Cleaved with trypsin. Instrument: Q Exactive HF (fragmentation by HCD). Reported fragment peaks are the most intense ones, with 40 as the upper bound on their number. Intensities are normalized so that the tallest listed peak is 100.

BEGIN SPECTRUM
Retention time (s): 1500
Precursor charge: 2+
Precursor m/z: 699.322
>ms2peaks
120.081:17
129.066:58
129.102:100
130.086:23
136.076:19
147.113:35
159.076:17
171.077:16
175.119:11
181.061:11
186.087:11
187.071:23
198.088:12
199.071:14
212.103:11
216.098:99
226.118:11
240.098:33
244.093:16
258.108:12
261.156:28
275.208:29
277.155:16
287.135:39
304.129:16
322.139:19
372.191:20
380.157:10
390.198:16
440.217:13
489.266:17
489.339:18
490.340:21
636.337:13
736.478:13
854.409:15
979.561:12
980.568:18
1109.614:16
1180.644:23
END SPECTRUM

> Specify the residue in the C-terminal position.
Residue: lysine (K).

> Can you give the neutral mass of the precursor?
First m/z − 1.00728, then × 2: 1396.629 Da.

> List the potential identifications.
EQTGQSMFVENK
Conf.: confident
Close rivals: n/a

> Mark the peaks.
129.102 y1-H2O
287.135 int. QTG
147.113 y1
240.098 b2-H2O
261.156 y2
130.086 y1-NH3
372.191 y3-H2O
120.081 immonium F
489.266 y4
390.198 y3
854.409 y7
636.337 y5
258.108 b2